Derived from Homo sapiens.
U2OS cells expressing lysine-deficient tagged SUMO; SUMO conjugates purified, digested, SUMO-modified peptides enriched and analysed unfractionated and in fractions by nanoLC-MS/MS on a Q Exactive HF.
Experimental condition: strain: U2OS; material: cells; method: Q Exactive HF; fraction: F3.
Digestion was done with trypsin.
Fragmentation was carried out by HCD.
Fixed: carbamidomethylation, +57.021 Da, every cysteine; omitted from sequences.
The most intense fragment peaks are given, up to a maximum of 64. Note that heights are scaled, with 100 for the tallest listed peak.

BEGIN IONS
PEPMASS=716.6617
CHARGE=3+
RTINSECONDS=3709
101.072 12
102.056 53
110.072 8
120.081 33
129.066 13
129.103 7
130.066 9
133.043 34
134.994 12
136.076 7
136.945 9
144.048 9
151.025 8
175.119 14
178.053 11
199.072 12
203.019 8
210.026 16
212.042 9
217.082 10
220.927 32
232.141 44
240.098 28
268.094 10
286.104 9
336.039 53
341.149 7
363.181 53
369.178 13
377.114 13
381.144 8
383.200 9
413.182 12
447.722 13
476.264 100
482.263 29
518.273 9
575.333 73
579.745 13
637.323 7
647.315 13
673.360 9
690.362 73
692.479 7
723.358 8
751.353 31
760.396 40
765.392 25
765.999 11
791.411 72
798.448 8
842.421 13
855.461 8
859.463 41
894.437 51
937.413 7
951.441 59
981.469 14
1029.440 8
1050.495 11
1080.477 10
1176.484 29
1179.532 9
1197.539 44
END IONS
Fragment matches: 102.056 = imm(E), 133.043 = imm(C(cam)), 175.119 = y1, 199.072 = internal-ES-H2O, 217.082 = internal-ES, 232.141 = y2, 363.181 = y3, 369.178 = internal-PGVD, 377.114 = internal-SEC, 413.182 = internal-PWE, 476.264 = y4, 482.263 = b5, 575.333 = y5, 690.362 = y6, 765.392 = b7, 791.411 = y7, 894.437 = b8, 951.441 = y8, 981.469 = b9, 1050.495 = b10-H2O, 1080.477 = y9, 1179.532 = b11-H2O, 1197.539 = b11
Putative peptide: IPGVDPWESSECTDVLMGR, secure, 98%
Mods: only the fixed ones
Formula: C91H142N24O32S2
Calculated monoisotopic mass: 2146.9663 Da
Mass error: -1.4 ppm
Explained intensity: 58%
Bond coverage: 13 of 18
Order taken from the database: I1-D5, P6-W7